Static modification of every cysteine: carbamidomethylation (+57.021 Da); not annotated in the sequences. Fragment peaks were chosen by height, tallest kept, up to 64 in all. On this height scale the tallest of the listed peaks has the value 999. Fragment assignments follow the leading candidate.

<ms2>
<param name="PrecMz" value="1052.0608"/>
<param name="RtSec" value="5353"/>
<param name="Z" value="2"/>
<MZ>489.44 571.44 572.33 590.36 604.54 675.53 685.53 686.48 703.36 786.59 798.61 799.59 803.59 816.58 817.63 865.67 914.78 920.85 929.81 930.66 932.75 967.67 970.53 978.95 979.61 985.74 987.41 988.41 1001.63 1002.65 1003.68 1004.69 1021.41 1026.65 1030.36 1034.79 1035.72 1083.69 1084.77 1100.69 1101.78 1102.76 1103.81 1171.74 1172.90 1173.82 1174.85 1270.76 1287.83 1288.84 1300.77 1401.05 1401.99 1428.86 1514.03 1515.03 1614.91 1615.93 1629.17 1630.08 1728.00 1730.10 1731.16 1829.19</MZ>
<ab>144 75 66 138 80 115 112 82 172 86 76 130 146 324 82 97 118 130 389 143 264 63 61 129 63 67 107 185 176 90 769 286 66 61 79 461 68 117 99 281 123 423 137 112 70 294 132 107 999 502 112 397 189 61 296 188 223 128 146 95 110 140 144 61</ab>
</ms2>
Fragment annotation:
ion	m/z
y(4)	489.44
b(5)	590.36
y(5)	604.54
y(6)	675.53
b(6)-H2O	685.53
b(6)	703.36
y(7)-NH3	786.59
b(7)-H2O	798.61
b(7)-NH3	799.59
y(7)	803.59
b(7)	816.58
b(7) M+1	817.63
y(16) 2+	865.67
y(17)-H2O 2+	920.85
y(17) 2+	929.81
y(8)	932.75
y(9)-H2O	985.74
b(9)	1001.63
b(9) M+1	1002.65
y(9)	1003.68
y(9) M+1	1004.69
b(10)-NH3	1083.69
b(10)	1100.69
b(10) M+1	1101.78
y(10)	1102.76
y(10) M+1	1103.81
b(11)	1171.74
b(11) M+1	1172.90
y(11)	1173.82
y(11) M+1	1174.85
y(12)-NH3	1270.76
y(12)	1287.83
y(12) M+1	1288.84
b(12)	1300.77
y(13)	1401.05
y(13) M+1	1401.99
b(13)	1428.86
y(14)	1514.03
y(14) M+1	1515.03
b(15)	1614.91
b(15) M+1	1615.93
y(15)	1629.17
y(15) M+1	1630.08
b(16)	1728.00
y(16)	1730.10
y(16) M+1	1731.16
b(17)	1829.19
Leading candidate: MNKTDLINAVAEQADLTKK (prob. 99%)
Mods: none
Elemental formula: C89H155N25O31S
Error: +1.4 ppm
Cleavages seen: 16 of 18
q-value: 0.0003
From protein: DNA-binding protein HU (hup, Q99U17)
Location: 1-19
Taxon: Staphylococcus aureus
Stretches of unproven order: M1-N2

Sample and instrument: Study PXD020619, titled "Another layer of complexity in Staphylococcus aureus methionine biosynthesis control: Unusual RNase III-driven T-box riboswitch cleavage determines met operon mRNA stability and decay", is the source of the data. Biological source: Staphylococcus aureus subsp. aureus str. Newman. Digestion enzyme: trypsin. Fragmentation technique: CID. Fragment masses are of low resolution, good to about 0.5 m/z.